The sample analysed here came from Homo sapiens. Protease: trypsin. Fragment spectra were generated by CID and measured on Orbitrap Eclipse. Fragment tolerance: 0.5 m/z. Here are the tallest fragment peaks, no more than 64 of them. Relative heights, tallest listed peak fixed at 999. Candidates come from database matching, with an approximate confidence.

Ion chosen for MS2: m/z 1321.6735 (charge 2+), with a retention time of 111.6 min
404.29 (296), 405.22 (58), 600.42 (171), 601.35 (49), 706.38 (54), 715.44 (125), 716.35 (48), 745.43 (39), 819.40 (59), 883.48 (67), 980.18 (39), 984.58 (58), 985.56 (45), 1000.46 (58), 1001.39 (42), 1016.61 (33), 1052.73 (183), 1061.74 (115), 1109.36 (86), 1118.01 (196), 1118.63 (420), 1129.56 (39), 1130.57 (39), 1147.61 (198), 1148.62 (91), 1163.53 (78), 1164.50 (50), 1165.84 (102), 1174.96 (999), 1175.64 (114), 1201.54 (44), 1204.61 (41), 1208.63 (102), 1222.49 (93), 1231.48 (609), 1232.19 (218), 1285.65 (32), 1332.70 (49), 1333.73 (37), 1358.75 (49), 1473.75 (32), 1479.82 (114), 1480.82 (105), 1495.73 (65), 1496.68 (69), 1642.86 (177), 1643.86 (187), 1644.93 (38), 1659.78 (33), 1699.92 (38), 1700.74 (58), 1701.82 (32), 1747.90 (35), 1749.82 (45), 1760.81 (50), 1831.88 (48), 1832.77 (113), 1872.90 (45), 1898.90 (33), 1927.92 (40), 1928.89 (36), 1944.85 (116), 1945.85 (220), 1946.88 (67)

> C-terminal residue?
Tyrosine [Y].

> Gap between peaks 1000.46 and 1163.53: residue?
The gap is 163.07, which matches tyrosine (Y), residue mass 163.06.

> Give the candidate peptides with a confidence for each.
(+304.21)-VPVDPATYGQFYGGDSYIILY
Probability correct: 99%

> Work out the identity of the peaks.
{"b1+": 404.29, "b1+ M+1": 405.22, "b3+": 600.42, "b3+ M+1": 601.35, "b4+": 715.44, "b4+ M+1": 716.35, "b6+": 883.48, "b7+": 984.58, "b7+ M+1": 985.56, "y9+": 1000.46, "y9+ M+1": 1001.39, "b8-H2O+": 1129.56, "b8+": 1147.61, "b8+ M+1": 1148.62, "y10+": 1163.53, "y10+ M+1": 1164.50, "b9+": 1204.61, "b10+": 1332.70, "b10+ M+1": 1333.73, "b11+": 1479.82, "b11+ M+1": 1480.82, "y13+": 1495.73, "y13+ M+1": 1496.68, "b12+": 1642.86, "b12+ M+1": 1643.86, "b13+": 1699.92, "y17+": 1927.92, "y17+ M+1": 1928.89}

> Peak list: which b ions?
b1, b3, b4, b6, b7, b8, b9, b10, b11, b12 and b13.

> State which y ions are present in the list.
y9, y10, y13 and y17.

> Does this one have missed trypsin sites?
The peptide contains none.